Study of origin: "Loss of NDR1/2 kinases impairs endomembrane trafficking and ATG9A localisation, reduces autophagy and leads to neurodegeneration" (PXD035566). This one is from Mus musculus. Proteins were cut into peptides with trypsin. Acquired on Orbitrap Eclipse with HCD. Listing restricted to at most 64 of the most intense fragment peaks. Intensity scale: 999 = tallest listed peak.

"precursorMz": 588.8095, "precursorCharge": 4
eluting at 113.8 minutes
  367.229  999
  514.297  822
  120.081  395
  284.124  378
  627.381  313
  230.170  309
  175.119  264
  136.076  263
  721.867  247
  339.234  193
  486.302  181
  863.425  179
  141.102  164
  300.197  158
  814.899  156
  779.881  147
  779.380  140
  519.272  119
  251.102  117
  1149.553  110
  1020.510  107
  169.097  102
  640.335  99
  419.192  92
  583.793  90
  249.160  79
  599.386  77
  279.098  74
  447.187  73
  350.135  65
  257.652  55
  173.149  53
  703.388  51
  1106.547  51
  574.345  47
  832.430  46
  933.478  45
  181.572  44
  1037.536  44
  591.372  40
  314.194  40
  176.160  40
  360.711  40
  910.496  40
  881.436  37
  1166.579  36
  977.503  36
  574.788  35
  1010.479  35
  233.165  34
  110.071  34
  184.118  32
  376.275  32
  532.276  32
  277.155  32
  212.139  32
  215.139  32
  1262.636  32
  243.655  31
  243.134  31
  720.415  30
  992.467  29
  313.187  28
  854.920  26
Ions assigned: 110.071 is immonium H, 120.081 is immonium F, 136.076 is immonium Y, 141.102 is internal PA-CO, 169.097 is internal PA, 175.119 is y1, 184.118 is b1++, 215.139 is internal LE-CO, 230.170 is cleaved tag, 243.134 is internal LE, 249.160 is internal YL-CO, 251.102 is internal DY-CO, 257.652 is b2++, 277.155 is internal YL, 279.098 is internal DY, 284.124 is internal PAD, 314.194 is b3++, 339.234 is a1, 350.135 is internal ADY, 360.711 is y5++, 367.229 is b1, 447.187 is internal PADY, 486.302 is a2, 514.297 is b2, 519.272 is y8++, 574.345 is y4-NH3, 574.788 is y9-H2O++, 583.793 is y9++, 591.372 is y4, 599.386 is a3, 627.381 is b3, 640.335 is y10++, 703.388 is y5-NH3, 720.415 is y5, 721.867 is y11++, 779.380 is y12++, 779.881 is y12++ iso1, 814.899 is y13++, 832.430 is y6-NH3, 854.920 is y14-NH3++, 863.425 is y14++, 881.436 is b13++, 910.496 is b6, 933.478 is y7-NH3, 1020.510 is y8-NH3, 1037.536 is y8, 1149.553 is y9-NH3, 1166.579 is y9, 1262.636 is y10-NH3
Matches:
  [+229.1629]-HFIPADYLESTEEFIRR - 99%
Modified residues: a TMT 6/10/11-plex tag on the N-terminus; Calculated monoisotopic mass: 2351.2113 Da; Error: -1.0 ppm; Matched intensity: 91%; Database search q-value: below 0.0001; From protein: Sorbin and SH3 domain-containing protein 1 (Sorbs1, Q62417); Position in protein: 972-988; Taxon: Mus musculus; Precursor neutral mass: 2351.209 Da